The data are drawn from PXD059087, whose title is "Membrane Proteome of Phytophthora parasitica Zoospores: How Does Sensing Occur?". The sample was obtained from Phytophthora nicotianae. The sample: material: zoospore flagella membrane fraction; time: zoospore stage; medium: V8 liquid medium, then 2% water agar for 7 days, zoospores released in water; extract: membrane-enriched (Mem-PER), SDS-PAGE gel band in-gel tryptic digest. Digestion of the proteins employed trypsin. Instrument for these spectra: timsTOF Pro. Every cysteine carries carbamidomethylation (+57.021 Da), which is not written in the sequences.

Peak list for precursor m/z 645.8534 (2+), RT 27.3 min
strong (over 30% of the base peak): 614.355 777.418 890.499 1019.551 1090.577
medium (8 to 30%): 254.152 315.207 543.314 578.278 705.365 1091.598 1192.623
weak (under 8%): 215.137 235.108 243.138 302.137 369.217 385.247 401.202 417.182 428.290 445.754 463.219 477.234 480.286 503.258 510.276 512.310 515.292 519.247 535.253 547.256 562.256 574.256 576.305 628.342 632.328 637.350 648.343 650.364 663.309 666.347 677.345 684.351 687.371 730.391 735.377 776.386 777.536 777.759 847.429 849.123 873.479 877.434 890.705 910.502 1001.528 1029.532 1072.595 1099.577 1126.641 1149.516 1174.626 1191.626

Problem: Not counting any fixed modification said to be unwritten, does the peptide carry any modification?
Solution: None to report.

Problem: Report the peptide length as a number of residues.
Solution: Peptide length = 12 residues.

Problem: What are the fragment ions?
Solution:
| m/z | ion |
|---|---|
| 315.207 | y3 |
| 428.290 | y4 |
| 543.314 | y5 |
| 614.355 | y6 |
| 777.418 | y7 |
| 890.499 | y8 |
| 445.754 | y8 2+ |
| 1019.551 | y9 |
| 510.276 | y9 2+ |
| 1090.577 | y10 |
| 1191.626 | y11 |
| 401.202 | b4 |
| 677.345 | b6 |
| 873.479 | y8-NH3 |
| 1001.528 | y9-H2O |
| 254.152 | b3-H2O |
| 730.391 | b7-H2O |
| 1029.532 | b10-H2O |
| 637.350 | p-NH3 2+ |
| 235.108 | internal YA |
| 302.137 | internal TAE |
| 463.219 | internal LYAD |
| 477.234 | internal AELY |

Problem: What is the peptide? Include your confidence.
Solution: VTAELYADIAPK
ID confidence: very high

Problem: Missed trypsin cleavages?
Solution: Missed cleavages: none.

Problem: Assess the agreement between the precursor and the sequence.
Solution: A theoretical m/z of 645.8506 puts the error at +4.3 ppm.

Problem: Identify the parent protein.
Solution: Peptidyl-prolyl cis-trans isomerase (AM587_10012640, W2IWX8), residues 104 to 115.

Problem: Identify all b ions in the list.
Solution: b4 and b6.